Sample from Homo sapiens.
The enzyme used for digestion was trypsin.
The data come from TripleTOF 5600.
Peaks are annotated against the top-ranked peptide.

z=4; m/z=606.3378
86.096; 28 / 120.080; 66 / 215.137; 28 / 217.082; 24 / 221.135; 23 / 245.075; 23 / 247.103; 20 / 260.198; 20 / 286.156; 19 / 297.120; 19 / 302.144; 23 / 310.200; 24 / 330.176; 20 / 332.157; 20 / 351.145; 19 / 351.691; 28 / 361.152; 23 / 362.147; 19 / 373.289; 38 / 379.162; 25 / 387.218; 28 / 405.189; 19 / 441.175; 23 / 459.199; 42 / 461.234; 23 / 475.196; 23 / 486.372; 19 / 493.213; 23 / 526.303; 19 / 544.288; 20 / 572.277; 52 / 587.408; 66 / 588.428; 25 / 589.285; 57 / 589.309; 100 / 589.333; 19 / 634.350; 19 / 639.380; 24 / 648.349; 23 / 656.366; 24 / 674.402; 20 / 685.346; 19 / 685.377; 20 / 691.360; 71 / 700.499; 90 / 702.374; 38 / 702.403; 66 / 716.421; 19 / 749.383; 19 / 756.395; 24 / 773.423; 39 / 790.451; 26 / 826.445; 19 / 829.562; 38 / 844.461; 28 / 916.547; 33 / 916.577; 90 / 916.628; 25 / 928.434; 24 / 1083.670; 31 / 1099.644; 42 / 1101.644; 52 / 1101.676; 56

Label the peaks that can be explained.
| m/z | ion |
|---|---|
| 260.198 | y2 +LK |
| 486.372 | y4 +LL |
| 587.408 | y5 +T |
| 700.499 | y6 +L |
| 916.577 | y8 +SE |
| 1101.644 | y10 +GQ |
| 379.162 | b3 +QYS |
| 589.309 | b5 +PL |
| 702.374 | b6 +L |
| 773.423 | b7 +A |
| 844.461 | b8 +A |
| 361.152 | b3-H2O |
| 572.277 | b5-NH3 |
| 756.395 | b7-NH3 |
| 826.445 | b8-H2O |
| 86.096 | imm L/I |
| 120.080 | imm F |

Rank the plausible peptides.
#1 QYSPLLAAFTTQGQSELTLLLK (confidence 99%)

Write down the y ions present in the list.
y2, y4, y5, y6, y8 and y10.

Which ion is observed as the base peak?
m/z 589.309 corresponds to b5, i.e. the first 5 residues (QYSPL), charge 1+.